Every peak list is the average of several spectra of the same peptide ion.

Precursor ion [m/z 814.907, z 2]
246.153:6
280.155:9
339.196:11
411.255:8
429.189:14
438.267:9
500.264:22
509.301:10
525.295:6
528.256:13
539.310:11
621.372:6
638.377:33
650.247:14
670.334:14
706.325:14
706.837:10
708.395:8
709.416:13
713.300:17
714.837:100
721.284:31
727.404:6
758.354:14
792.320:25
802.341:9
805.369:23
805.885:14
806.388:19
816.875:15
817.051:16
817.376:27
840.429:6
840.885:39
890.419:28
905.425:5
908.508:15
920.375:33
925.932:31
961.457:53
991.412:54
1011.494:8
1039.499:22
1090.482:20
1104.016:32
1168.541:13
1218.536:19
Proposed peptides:
#1 LSPIQVAQAAC[Carbamidomethyl]EDAR (0.99)
Modifications: carbamidomethylation on C11
Calculated mass: 1627.7988 Da
Matched intensity: 52%
Residues the ladder does not order: P3-I4, C11-D13, A14-R15
Annotated peaks:
mz,ion
246.15,y2
650.25,y5
721.28,y6
792.32,y7
920.38,y8
991.41,y9
1090.48,y10
1218.54,y11
714.84,y13++
758.35,y14++
411.26,b4
539.31,b5
638.38,b6
709.42,b7
908.51,b9
706.33,y13-NH3++
805.89,prec-H2O++
806.39,prec-NH3++
339.20,internal PIQ
438.27,internal PIQV
509.30,internal PIQVA
706.84,y13-NH3++ 13C

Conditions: The sample was obtained from Zea mays. Ions fragmented via CID.